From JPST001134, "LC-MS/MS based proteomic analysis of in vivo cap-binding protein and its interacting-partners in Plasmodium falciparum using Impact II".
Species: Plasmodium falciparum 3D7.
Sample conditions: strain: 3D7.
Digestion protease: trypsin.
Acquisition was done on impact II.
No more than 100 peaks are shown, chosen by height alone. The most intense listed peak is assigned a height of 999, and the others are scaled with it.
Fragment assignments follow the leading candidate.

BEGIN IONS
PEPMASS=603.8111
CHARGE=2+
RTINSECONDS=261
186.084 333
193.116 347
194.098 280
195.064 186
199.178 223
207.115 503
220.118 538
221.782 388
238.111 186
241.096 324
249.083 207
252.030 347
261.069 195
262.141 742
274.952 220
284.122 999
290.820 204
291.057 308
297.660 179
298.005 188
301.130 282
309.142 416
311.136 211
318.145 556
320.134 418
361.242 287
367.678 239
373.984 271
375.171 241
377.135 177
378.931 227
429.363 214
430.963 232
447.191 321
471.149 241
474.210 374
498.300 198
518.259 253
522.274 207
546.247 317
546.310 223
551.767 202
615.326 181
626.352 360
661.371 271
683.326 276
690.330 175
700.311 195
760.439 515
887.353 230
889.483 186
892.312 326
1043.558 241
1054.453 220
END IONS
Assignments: nothing assigned
Best hit: unassigned